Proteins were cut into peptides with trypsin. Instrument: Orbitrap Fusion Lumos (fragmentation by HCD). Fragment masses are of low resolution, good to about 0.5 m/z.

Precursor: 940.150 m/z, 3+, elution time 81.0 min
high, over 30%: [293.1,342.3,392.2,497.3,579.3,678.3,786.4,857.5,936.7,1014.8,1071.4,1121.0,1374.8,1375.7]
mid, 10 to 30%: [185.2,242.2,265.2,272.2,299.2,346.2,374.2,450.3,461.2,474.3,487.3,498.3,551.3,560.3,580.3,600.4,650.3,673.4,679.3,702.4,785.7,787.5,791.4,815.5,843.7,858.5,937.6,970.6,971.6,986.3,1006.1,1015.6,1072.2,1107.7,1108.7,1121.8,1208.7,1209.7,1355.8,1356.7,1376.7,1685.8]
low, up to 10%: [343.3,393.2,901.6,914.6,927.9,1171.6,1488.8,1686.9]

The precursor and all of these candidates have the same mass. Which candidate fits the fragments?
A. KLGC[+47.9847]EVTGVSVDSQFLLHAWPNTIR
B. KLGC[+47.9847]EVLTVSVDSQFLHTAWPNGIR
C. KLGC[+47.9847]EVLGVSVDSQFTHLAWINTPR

Choice C, KLGC[+47.9847]EVLGVSVDSQFTHLAWINTPR. A count of matched b and y ions gives 13 for A, 10 for B and 24 for C.

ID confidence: high, 85%
Peak assignments: 242.2 [b2], 272.2 [y2], 299.2 [b3], 450.3 [b4], 474.3 [b9(2+)], 487.3 [y4], 551.3 [a5], 579.3 [b5], 580.3 [b5+i], 600.4 [y5], 650.3 [a6], 678.3 [b6], 679.3 [b6+i], 786.4 [y6], 787.5 [y6+i], 791.4 [b7], 843.7 [y14(2+)], 857.5 [y7], 858.5 [y7+i], 936.7 [y16(2+)], 970.6 [y8], 971.6 [y8+i], 986.3 [y17(2+)], 1014.8 [y18(2+)], 1071.4 [y19(2+)], 1107.7 [y9], 1108.7 [y9+i], 1121.0 [y20(2+)], 1208.7 [y10], 1209.7 [y10+i], 1355.8 [y11], 1356.7 [y11+i], 1685.8 [y14], 1686.9 [y14+i]